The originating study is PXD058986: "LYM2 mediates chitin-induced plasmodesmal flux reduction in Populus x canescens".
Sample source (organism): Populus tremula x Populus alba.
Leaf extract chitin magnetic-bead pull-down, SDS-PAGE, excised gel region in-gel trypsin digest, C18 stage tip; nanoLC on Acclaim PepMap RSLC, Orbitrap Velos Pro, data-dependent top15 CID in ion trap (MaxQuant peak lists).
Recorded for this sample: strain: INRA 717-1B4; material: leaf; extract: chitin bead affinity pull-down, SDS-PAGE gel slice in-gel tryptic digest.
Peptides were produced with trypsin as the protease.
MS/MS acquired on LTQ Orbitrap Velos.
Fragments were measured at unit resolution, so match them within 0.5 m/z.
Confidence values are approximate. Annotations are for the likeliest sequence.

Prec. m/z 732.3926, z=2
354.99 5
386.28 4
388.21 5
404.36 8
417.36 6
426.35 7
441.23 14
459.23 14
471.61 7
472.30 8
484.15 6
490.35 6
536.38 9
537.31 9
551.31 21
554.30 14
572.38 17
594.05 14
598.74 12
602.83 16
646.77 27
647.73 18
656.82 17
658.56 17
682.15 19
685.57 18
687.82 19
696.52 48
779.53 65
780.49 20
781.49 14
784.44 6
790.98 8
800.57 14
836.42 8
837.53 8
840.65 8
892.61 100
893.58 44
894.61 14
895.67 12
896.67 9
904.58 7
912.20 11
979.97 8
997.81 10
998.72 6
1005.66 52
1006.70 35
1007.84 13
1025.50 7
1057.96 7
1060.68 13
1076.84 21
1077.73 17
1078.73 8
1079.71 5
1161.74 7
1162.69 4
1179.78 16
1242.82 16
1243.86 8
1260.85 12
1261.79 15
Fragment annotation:
y4 404.36
y5 +M(ox) 551.31
y7 +DL 779.53
y8 +L 892.61
y9 +I 1005.66
y10 +A 1076.84
y13++ +SAQ 682.15
b4 388.21
b5 +A 459.23
b6 +I 572.38
b7 +L 685.57
b8 +D 800.57
b10 +LM(ox) 1060.68
b11 +T 1161.74
b12 +V 1260.85
y4-H2O 386.28
b5-H2O 441.23
b6-H2O 554.30
b12-H2O 1242.82
y7 isotope 780.49
y8 isotope 893.58
y9 isotope 1006.70
y10 isotope 1077.73
b11 isotope 1162.69
b12-H2O isotope 1243.86
Candidates:
#1 TSAQAILDLM(ox)TVGK (near certain)
Mods: oxidation on M10
Theoretical neutral mass: 1462.7701 Da
Share of listed intensity explained: 56%
Bonds covered: 10 of 13
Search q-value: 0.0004
Measured neutral mass: 1462.771 Da